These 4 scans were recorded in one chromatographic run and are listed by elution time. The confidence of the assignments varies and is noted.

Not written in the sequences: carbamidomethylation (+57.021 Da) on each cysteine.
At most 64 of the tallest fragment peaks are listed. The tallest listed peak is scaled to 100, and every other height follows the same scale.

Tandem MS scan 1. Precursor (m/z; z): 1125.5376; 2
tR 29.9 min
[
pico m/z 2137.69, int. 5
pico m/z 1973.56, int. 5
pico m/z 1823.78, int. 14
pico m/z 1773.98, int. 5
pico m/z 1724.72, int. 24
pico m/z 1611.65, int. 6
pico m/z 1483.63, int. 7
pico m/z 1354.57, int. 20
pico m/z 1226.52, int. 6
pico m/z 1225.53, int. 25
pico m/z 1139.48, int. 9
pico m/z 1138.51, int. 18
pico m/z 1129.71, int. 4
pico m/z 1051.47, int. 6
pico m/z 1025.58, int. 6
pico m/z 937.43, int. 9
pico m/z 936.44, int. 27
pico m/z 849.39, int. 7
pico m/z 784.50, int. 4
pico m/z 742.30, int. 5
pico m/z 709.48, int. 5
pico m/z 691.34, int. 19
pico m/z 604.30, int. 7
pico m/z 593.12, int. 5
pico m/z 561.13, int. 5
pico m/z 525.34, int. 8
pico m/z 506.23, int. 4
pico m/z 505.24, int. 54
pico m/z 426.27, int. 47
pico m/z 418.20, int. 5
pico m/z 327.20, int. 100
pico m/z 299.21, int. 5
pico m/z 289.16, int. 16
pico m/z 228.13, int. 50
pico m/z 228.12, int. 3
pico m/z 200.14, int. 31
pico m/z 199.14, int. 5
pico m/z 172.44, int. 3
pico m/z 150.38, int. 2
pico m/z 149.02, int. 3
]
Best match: NLVVVNQQESSDSGTSVSENR at M+1
Est. probability: 0.90
Runners-up: none in contention
Theoretical neutral mass: 2248.0567 Da | Measured neutral mass: 2249.061 Da (M+1 peak)
Annotated peaks:
327.20	b3
505.24	y4
228.13	b2
426.27	b4
200.14	a2
936.44	y9
1225.53	y12
1724.72	y16
1354.57	y13
691.34	y6
1138.51	y11
289.16	y2
1823.78	y17
525.34	b5
849.39	y8
604.30	y5
1051.47	y10
299.21	a3
418.20	y3
199.14	int. VV

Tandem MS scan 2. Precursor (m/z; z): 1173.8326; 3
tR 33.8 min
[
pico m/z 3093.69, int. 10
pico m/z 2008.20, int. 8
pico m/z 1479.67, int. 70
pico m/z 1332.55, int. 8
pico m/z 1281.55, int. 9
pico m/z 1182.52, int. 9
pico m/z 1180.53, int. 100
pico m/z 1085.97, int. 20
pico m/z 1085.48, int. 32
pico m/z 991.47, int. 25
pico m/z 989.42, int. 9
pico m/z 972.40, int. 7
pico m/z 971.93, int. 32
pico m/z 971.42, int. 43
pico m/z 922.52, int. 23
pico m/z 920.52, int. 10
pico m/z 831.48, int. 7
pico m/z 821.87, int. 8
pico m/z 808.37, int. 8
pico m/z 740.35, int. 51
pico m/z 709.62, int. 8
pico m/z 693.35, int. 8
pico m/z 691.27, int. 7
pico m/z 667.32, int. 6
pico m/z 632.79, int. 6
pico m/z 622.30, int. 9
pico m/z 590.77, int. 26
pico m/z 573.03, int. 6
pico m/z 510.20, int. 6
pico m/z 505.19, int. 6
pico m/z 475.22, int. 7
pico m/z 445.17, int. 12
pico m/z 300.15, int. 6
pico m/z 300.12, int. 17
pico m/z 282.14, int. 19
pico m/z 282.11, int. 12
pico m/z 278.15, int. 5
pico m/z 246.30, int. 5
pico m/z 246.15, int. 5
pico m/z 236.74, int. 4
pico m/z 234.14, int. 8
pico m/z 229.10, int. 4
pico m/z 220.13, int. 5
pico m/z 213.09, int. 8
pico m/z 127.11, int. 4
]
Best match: SNDSTEQNLSDGTPMPDSYPTTPSSTDAATSESK at M+1
Est. probability: 0.90
Runners-up: none in contention
Theoretical neutral mass: 3517.4798 Da | Measured neutral mass: 3518.476 Da (M+1 peak)
Annotated peaks:
1180.53	y12
1479.67	y15
740.35	y15++
971.42	y19++
1085.48	y21++
590.77	y12++
282.14	int. PTT-H2O
300.12	int. PDS
282.11	int. PDS-H2O
989.42	b9
622.30	y6
821.87	y16++
234.14	y2
213.09	int. PD
693.35	y7
808.37	y8
691.27	int. PMPDSY
972.40	b9-NH3
300.15	int. PTT
505.19	b5
632.79	y13-NH3++
229.10	int. PM

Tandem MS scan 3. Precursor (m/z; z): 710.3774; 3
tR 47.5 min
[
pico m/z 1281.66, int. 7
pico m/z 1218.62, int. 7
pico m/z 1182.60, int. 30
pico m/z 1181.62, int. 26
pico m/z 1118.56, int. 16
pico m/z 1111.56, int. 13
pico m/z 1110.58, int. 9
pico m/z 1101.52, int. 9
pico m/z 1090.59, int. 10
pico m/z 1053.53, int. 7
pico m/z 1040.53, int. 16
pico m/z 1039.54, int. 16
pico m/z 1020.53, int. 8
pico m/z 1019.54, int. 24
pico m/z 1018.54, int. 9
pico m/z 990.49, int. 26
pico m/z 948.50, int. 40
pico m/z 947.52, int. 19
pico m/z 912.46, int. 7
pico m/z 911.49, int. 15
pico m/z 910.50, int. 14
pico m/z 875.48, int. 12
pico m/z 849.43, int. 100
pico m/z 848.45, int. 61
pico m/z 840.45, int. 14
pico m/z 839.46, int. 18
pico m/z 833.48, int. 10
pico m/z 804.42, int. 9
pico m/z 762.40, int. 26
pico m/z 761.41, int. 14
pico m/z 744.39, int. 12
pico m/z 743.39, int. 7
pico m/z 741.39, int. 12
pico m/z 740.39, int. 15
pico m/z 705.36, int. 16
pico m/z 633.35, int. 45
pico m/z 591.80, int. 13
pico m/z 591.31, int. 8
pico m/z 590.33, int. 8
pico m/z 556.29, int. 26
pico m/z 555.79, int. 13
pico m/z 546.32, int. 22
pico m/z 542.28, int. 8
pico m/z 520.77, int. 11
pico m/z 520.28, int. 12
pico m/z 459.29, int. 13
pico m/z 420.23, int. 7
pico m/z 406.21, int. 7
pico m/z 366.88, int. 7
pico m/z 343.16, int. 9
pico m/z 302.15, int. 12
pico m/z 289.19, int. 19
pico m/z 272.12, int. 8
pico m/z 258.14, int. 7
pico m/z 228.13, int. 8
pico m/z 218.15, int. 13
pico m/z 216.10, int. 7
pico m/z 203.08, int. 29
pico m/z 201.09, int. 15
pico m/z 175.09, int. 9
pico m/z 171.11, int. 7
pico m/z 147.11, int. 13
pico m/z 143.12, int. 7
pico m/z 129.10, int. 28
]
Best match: KSQGPLEVAEAAVSQSSGLAAK at M+1
Est. probability: 0.75
Runners-up: KSQGPLEVAEAAVSQ(deam)SSGLAAK - 0.10
Measured neutral mass: 2128.110 Da (M+1 peak)
Annotated peaks, taking the likeliest candidate:
848.45	y9
633.35	y7
129.10	y1-H2O
1181.62	b12
1019.54	y11 iso1
546.32	y6
289.19	y3
947.52	y10
839.46	b8
1039.54	b10
740.39	b7
201.09	int. AE
761.41	y8
910.50	b9
459.29	y5
218.15	y2
147.11	y1
555.79	b11++
520.28	b10++
744.39	y8-NH3
1018.54	y11
1110.58	b11
343.16	int. AEAA
591.31	b12++
272.12	int. AEA
216.10	int. SQ
1218.62	y13
258.14	int. AVS
171.11	int. VA
143.12	int. VA-CO
420.23	b8++

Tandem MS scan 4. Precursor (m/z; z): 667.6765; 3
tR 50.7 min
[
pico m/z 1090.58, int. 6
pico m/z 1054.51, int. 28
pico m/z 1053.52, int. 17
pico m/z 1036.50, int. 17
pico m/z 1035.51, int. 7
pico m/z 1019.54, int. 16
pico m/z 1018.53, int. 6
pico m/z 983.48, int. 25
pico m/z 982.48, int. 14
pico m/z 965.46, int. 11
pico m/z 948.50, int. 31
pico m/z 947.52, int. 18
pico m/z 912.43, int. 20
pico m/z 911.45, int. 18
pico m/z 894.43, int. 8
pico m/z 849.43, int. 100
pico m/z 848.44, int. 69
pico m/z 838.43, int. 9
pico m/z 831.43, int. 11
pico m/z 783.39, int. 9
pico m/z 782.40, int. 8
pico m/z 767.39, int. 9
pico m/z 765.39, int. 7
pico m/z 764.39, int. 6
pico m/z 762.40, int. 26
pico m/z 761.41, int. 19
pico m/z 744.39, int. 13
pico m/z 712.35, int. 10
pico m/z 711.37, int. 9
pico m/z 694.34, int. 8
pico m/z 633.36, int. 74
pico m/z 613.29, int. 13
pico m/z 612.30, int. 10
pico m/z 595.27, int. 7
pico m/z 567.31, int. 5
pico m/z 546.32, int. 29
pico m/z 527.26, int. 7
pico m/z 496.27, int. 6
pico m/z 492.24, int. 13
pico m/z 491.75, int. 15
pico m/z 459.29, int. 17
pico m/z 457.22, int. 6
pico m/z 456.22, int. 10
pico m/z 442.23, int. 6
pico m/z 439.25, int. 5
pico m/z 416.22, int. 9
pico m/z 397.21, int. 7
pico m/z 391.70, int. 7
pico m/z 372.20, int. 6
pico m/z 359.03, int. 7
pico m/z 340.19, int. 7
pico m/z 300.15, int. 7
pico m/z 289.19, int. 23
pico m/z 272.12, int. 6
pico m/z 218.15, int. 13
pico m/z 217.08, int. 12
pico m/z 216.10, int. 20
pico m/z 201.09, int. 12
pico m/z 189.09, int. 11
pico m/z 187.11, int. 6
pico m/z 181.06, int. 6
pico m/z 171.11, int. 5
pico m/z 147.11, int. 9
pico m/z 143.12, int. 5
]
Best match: SQGPLEVAEAAVSQ(deam)SSGLAAK
Est. probability: 0.98
Runners-up: none in contention
Theoretical neutral mass: 2000.0062 Da | Measured neutral mass: 2000.008 Da
Annotated peaks:
849.43	y9
633.36	y7
948.50	y10
546.32	y6
762.40	y8
289.19	y3
216.10	b2
911.45	b9
1053.52	b11
459.29	y5
1036.50	b11-NH3
1019.54	y11
982.48	b10
218.15	y2
744.39	y8-H2O
217.08	int. SQ(deam)
201.09	int. AE
189.09	int. SQ(deam)-CO
965.46	b10-NH3
831.43	y9-H2O
612.30	b6
711.37	b7
416.22	y9-H2O++
147.11	y1
694.34	b7-NH3
894.43	b9-NH3
782.40	b8
765.39	b8-NH3
300.15	int. EVA
397.21	int. GPLE
595.27	b6-NH3
1035.51	b11-H2O
340.19	int. PLE
272.12	int. AEA
1090.58	y12
764.39	b8-H2O
187.11	int. VS
171.11	int. VA
143.12	int. VA-CO

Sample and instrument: organism=Homo sapiens. Proteolysis was carried out with trypsin. Fragmentation used: HCD.